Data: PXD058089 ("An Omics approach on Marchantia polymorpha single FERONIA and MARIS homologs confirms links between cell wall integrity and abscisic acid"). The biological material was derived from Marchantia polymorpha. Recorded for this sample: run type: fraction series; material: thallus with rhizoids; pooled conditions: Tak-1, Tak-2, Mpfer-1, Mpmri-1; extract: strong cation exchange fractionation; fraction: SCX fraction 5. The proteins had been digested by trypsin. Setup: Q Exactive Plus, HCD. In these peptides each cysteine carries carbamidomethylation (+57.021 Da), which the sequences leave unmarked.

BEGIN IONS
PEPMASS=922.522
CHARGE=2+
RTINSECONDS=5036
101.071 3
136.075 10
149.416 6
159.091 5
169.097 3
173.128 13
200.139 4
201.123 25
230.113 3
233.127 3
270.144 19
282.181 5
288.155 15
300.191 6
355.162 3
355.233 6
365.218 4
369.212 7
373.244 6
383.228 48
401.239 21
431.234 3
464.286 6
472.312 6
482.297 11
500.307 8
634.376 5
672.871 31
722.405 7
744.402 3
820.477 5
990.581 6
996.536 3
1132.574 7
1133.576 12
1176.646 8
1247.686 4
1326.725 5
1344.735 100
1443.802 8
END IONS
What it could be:
  TVSIVPAGEGLSVTLATTK, probability 0.99
Modified residues: none | Chemical formula: C81H142N20O28 | Calculated mass: 1843.0302 Da | Bond coverage: 9 of 18 | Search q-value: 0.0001 | Order taken from the database: T1-V2, G8-E9, G10-L11, S12-V13, T14-K19
Labelled peaks:
169.097: int(PA)
173.128: a2
201.123: b2
270.144: b3-18
282.181: int(VSI-18)
288.155: b3
300.191: int(VSI)
355.162: int(PAGE)
373.244: a4
383.228: b4-18
401.239: b4
472.312: a5
482.297: b5-18
500.307: b5
634.376: y6
672.871: y14^2
722.405: y15^2
820.477: y8
990.581: y10
1176.646: y12
1247.686: y13
1326.725: y14-18
1344.735: y14
1443.802: y15